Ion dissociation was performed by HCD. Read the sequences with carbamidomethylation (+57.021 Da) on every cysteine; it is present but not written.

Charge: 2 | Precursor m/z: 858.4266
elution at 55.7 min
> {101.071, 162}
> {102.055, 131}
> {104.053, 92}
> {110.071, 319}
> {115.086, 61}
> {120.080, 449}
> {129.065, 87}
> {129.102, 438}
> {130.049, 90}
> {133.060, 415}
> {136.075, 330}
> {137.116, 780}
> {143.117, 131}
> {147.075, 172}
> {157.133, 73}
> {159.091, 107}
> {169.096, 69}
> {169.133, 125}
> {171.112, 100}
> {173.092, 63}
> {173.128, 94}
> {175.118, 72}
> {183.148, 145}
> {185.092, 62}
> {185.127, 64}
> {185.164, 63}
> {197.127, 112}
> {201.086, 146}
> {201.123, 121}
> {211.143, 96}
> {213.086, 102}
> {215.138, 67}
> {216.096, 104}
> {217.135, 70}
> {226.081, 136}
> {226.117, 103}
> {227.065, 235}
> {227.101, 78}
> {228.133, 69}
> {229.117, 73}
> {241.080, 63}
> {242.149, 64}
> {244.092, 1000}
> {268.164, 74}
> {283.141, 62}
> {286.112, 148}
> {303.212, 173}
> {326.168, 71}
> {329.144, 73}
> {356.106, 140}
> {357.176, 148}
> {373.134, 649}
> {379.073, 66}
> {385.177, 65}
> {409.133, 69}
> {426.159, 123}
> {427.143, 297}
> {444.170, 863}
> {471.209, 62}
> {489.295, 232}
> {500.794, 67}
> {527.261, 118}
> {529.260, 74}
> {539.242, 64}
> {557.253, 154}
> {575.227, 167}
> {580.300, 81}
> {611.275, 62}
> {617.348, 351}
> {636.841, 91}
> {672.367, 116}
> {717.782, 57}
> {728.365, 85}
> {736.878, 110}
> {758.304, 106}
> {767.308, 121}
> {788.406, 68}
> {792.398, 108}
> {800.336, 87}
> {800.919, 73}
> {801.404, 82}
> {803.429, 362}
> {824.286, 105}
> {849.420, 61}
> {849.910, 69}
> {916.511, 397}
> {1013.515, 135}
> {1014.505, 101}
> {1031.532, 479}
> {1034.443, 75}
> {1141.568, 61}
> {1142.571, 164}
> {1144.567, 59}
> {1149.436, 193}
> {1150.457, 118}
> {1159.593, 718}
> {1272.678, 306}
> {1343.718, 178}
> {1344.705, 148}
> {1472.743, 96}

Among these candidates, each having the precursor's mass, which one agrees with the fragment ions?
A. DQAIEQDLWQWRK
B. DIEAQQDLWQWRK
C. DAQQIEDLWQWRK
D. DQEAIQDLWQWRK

(D)
Totals of matched b and y ions: 14 for A, 12 for B, 8 for C and 20 for D.

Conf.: 0.99
Matched peaks: [(303.212, "y2 +RK"), (489.295, "y3 +W"), (617.348, "y4 +Q"), (803.429, "y5 +W"), (916.511, "y6 +L"), (1031.532, "y7 +D"), (1159.593, "y8 +Q"), (580.300, "y8^2"), (1272.678, "y9 +I"), (636.841, "y9^2"), (1343.718, "y10 +A"), (672.367, "y10^2"), (1472.743, "y11 +E"), (736.878, "y11^2"), (800.919, "y12^2 +Q"), (244.092, "b2 +DQ"), (373.134, "b3 +E"), (444.170, "b4 +A"), (557.253, "b5 +I"), (800.336, "b7 +QD"), (129.102, "y1-H2O"), (1014.505, "y7-NH3"), (1142.571, "y8-NH3"), (728.365, "y11-NH3^2"), (792.398, "y12-NH3^2"), (226.081, "b2-H2O"), (227.065, "b2-NH3"), (356.106, "b3-NH3"), (426.159, "b4-H2O"), (427.143, "b4-NH3"), (539.242, "b5-H2O"), (216.096, "a2"), (529.260, "a5"), (849.420, "precursor-H2O^2"), (849.910, "precursor-NH3^2"), (157.133, "internal-AI-CO"), (173.092, "internal-EA-CO"), (185.127, "internal-AI"), (201.086, "internal-EA"), (201.123, "internal-DL-CO"), (229.117, "internal-DL"), (242.149, "internal-IQ"), (329.144, "internal-QEA"), (357.176, "internal-IQD"), (101.071, "imm Q"), (102.055, "imm E"), (159.091, "imm W")]